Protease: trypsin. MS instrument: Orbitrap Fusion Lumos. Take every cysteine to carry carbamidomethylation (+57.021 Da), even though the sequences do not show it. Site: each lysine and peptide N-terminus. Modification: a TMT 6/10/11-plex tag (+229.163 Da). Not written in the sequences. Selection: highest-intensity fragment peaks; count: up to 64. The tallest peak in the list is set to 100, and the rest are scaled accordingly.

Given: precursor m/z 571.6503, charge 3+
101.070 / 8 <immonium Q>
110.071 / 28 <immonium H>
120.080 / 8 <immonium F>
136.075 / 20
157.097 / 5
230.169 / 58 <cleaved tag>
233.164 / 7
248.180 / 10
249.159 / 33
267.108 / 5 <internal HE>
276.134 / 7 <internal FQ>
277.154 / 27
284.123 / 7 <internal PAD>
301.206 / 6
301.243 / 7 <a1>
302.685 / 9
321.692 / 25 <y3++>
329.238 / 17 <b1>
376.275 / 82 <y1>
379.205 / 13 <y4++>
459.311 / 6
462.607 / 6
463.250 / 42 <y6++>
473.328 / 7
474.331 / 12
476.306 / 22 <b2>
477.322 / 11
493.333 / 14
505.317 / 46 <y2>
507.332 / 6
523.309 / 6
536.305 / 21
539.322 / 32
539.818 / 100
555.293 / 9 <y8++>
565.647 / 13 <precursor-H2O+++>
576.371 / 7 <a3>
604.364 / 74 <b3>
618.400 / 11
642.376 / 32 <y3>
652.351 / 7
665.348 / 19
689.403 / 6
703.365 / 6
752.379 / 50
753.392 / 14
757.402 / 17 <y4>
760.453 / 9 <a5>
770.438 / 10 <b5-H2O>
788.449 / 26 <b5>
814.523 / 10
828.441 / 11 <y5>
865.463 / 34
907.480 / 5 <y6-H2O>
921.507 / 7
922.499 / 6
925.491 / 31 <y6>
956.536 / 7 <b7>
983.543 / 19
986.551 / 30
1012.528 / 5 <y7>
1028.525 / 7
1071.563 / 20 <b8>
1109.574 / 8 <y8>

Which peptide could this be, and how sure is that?
VFQPSPADHEK
Estimated confidence: near certain, 99%

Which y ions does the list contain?
y1, y2, y3, y4, y5, y6, y7 and y8.

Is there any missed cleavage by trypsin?
No site was missed.

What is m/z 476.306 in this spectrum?
Ion: b2. m/z: 476.306. Corresponds to the first 2 residues (VF), charge 1+.

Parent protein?
Uncharacterized protein (A0ABI7Z1K0), residues 66 to 76; it is shared, with other genes numbering 1.